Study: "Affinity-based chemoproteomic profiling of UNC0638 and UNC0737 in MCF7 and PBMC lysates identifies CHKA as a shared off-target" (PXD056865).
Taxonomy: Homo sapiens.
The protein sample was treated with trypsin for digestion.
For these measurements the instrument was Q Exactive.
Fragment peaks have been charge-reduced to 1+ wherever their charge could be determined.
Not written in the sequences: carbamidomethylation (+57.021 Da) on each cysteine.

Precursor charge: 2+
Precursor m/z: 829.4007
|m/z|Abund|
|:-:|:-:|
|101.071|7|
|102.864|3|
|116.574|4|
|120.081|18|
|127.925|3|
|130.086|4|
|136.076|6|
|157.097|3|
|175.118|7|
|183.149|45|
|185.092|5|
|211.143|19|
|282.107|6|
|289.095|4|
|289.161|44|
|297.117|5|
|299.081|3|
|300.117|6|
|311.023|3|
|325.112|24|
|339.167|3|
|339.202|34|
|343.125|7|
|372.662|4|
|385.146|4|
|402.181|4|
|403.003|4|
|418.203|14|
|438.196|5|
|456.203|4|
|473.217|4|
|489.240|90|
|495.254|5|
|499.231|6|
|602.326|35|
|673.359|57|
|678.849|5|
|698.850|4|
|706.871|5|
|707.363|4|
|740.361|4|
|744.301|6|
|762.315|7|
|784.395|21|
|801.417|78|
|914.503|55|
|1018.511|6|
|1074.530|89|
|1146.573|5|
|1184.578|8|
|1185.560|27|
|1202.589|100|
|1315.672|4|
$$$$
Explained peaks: 175.118 = y1; 289.161 = y2; 418.203 = y3; 489.240 = y4; 602.326 = y5; 673.359 = y6; 801.417 = y7; 914.503 = y8; 1074.530 = y9; 1202.589 = y10; 1315.672 = y11; 706.871 = y12++; 343.125 = b3; 456.203 = b4; 744.301 = b6; 784.395 = y7-NH3; 1184.578 = y10-H2O; 1185.560 = y10-NH3; 325.112 = b3-H2O; 438.196 = b4-H2O; 157.097 = int(SP-CO); 183.149 = int(PI-CO); 185.092 = int(SP); 211.143 = int(PI); 289.095 = int(QC); 339.202 = int(PIQ); 402.181 = int(IQC); 473.217 = int(CIQA); 499.231 = int(PIQC); 101.071 = immonium Q
Suggested sequence: (+43.01)-DSPIQCIQAIAENR (moderate)